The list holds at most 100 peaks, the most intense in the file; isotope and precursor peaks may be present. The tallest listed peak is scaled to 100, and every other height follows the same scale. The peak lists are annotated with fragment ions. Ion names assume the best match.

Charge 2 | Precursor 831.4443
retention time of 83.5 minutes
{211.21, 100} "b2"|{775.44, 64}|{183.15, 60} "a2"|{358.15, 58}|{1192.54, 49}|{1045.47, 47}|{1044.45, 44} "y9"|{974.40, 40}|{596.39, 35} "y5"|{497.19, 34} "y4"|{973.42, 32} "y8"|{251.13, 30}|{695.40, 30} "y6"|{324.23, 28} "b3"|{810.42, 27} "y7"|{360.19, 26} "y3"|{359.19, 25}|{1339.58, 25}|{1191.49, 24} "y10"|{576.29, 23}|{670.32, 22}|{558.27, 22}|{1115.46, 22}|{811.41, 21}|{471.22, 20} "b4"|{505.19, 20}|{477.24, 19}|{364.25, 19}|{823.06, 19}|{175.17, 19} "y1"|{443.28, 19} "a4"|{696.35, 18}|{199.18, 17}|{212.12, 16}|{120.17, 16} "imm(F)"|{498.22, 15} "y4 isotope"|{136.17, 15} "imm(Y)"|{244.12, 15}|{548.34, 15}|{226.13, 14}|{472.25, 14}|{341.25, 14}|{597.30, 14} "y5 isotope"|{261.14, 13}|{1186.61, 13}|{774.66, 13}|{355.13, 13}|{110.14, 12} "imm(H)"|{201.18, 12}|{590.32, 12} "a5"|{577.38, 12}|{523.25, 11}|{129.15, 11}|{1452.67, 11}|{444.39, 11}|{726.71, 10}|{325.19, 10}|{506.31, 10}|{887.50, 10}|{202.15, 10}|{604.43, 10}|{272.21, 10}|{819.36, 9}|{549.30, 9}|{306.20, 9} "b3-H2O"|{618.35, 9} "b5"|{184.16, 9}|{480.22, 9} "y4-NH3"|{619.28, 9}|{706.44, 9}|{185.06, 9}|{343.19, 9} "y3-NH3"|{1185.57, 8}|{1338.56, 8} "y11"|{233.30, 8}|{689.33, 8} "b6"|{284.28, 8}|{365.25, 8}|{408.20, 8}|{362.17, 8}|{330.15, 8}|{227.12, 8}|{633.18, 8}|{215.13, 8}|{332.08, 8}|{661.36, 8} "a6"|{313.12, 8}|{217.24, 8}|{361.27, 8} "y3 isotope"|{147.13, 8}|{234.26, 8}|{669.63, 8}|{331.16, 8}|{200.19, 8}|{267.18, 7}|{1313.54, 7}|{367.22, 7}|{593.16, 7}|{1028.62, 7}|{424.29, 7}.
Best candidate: IPLFFAYDVVHGQR
Estimated probability: 99%
Mods: none
Elemental formula: C80H116N20O19
Error: +0.9 ppm
Share of listed intensity explained: 38%
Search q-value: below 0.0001
Order taken from the database: I1-P2, G12-Q13

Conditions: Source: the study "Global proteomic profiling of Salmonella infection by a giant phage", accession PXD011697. Sample: Salmonella phage SPN3US. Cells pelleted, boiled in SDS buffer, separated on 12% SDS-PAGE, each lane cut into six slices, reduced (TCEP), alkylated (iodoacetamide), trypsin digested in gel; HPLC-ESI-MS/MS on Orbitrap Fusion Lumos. Sample details: material: cells; medium: M9CA medium with glucose. Digestion enzyme: trypsin. Data acquired on Orbitrap Fusion Lumos. Fragments were measured at unit resolution, so match them within 0.5 m/z.